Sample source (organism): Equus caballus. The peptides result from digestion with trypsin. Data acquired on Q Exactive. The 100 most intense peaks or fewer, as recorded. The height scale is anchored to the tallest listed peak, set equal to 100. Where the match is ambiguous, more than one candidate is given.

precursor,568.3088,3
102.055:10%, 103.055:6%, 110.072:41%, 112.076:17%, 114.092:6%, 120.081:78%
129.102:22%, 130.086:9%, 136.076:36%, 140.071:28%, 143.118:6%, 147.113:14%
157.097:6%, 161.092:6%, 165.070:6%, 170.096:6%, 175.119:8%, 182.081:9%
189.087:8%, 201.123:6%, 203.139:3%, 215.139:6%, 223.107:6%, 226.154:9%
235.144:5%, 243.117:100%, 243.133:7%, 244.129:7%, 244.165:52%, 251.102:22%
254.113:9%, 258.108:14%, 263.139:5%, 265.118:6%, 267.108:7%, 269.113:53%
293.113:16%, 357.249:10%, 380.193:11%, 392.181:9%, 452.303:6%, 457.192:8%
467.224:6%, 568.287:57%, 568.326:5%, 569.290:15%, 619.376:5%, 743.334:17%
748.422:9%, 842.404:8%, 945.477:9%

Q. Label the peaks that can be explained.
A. 120.081 is F immonium, 244.165 is y2, 110.072 is H immonium, 136.076 is Y immonium, 129.102 is y1-18, 743.334 is b6, 293.113 is internal EY, 147.113 is y1, 380.193 is b3, 102.055 is E immonium, 357.249 is y3, 130.086 is y1-17, 226.154 is y2-18, 392.181 is internal EYV, 748.422 is y6, 842.404 is b7, 267.108 is internal EH, 243.133 is b2, 215.139 is a2, 467.224 is b4, 265.118 is internal EY-28, 235.144 is internal YV-28, 263.139 is internal YV, 619.376 is y5

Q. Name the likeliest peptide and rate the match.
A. IEHSFEVIEYVLPK (confidence 0.99)